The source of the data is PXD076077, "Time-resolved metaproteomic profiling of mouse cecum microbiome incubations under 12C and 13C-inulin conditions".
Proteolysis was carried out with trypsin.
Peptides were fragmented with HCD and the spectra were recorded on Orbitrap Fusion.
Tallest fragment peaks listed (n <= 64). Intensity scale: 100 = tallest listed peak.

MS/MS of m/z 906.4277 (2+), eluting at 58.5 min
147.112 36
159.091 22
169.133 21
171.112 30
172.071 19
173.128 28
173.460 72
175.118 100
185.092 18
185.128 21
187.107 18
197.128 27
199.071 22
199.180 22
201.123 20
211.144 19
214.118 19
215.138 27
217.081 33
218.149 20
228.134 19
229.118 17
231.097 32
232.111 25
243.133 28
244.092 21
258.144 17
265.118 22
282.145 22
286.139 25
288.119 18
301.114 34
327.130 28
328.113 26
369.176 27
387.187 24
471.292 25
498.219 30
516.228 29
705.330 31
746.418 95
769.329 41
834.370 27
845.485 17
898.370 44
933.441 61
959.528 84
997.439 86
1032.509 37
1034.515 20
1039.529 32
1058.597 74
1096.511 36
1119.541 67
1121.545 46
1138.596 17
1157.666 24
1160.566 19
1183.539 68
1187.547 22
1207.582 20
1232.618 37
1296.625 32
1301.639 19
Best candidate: GIDTELSVVEGM[Oxidation]QFDR (secure)
Modifications: oxidation on M12; Molecular formula: C76H122N20O29S; Theoretical neutral mass: 1810.8407 Da; Precursor mass error: +0.1 ppm; Matched intensity: 40%; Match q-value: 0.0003; Measured neutral mass: 1810.841 Da
Marked peaks:
171.112  b2
175.118  y1
258.144  a3
286.139  b3
369.176  b4-H2O
387.187  b4
498.219  b5-H2O
516.228  b5
705.330  y6-CH4SO
769.329  y6
834.370  y7-CH4SO
898.370  y7
933.441  y8-CH4SO
997.439  y8
1032.509  y9-CH4SO
1096.511  y9
1119.541  y10-CH4SO
1183.539  y10
1232.618  y11-CH4SO
1296.625  y11